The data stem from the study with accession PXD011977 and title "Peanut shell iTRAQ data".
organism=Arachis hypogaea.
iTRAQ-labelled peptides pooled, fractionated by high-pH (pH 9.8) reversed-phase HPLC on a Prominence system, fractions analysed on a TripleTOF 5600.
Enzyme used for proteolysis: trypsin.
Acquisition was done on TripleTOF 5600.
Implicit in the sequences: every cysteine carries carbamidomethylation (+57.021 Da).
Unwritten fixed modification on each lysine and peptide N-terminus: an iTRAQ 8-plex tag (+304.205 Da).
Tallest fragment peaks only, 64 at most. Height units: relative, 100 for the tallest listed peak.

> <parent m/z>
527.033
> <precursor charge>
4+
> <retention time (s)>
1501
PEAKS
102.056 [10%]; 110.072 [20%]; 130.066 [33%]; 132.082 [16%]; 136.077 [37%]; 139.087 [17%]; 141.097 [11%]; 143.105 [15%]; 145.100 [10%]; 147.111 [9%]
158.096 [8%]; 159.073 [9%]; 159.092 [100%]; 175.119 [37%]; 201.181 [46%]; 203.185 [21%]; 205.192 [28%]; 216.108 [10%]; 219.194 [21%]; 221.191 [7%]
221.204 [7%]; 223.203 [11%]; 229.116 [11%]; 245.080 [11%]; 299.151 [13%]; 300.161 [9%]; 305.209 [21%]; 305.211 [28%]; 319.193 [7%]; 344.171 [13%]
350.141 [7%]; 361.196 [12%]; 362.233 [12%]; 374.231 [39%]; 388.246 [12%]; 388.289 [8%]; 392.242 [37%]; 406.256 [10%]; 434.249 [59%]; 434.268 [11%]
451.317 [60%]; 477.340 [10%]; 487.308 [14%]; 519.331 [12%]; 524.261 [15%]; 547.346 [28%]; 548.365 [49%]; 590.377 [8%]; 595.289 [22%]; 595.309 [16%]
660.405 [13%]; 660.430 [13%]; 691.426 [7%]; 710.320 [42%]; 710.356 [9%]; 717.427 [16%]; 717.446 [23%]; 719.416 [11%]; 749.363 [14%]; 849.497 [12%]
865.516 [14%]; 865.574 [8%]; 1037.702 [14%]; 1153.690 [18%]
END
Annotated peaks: y1 +R = 175.119 | y2 +W = 361.196 | y3 +Y = 524.261 | y4 +A = 595.289 | y5 +D = 710.320 | b1 +S = 392.242 | b5 = 1153.690 | y2-17 = 344.171 | b2-18 = 487.308 | a2 = 477.340 | imm Y = 136.077 | imm W = 159.092 | whole tag = 305.211
Candidates, best first:
1. SLTKDEIDAYWR, 0.99
Molecular formula: C81[13C]14H149N23[15N]2O28
Calculated mass: 2104.1414 Da
Intensity explained: 31%
Bonds covered: 7 of 11
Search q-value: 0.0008
From protein: Uncharacterized protein (Ahy_B06g086129, A0A444YWT5)
Organism: Arachis hypogaea
Measured neutral mass: 2104.103 Da
Residues the ladder does not order: L2-D5, E6-I7